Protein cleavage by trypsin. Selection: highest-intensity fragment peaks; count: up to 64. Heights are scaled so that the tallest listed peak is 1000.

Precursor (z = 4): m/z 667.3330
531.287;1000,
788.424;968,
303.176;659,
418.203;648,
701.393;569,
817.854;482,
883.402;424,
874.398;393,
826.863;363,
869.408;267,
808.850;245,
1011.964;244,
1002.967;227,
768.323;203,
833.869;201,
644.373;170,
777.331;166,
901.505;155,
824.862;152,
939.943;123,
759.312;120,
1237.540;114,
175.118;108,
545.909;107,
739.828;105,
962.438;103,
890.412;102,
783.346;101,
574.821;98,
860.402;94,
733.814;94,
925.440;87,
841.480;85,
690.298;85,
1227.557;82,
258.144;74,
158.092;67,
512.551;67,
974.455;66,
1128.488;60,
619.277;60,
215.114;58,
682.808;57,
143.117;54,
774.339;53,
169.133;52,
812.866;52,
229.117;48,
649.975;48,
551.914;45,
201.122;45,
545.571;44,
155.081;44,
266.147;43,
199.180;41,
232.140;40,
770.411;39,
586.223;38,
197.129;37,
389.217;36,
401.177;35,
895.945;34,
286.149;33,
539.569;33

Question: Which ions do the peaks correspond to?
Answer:
| m/z | ion |
|---|---|
| 175.118 | y1 |
| 232.140 | y2 |
| 303.176 | y3 |
| 418.203 | y4 |
| 531.287 | y5 |
| 266.147 | y5++ |
| 644.373 | y6 |
| 701.393 | y7 |
| 788.424 | y8 |
| 901.505 | y9 |
| 197.129 | b2 |
| 1227.557 | b12 |
| 682.808 | b13++ |
| 739.828 | b14++ |
| 783.346 | b15++ |
| 826.863 | b16++ |
| 883.402 | b17++ |
| 939.943 | b18++ |
| 1011.964 | b20++ |
| 158.092 | y1-NH3 |
| 215.114 | y2-NH3 |
| 286.149 | y3-NH3 |
| 401.177 | y4-NH3 |
| 770.411 | y8-H2O |
| 774.339 | b15-H2O++ |
| 817.854 | b16-H2O++ |
| 874.398 | b17-H2O++ |
| 974.455 | b19-H2O++ |
| 1002.967 | b20-H2O++ |
| 169.133 | a2 |
| 155.081 | int(PG) |
| 201.122 | int(SL) |
| 229.117 | int(ID) |
| 258.144 | int(GSL) |

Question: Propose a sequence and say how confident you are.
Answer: VPGYGNNMGSLHHNSSLLSGIIDAGR 99%

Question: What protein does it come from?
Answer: GYF domain-containing protein (At1g27430, F4HSW8), residues 1242 to 1267; the same sequence is also encoded elsewhere (other genes: 5).

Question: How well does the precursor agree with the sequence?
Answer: -0.1 ppm, based on a calculated m/z of 667.3330.

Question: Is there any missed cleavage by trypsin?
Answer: No site was missed.

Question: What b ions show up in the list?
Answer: b2, b12, b13, b14, b15, b16, b17, b18 and b20.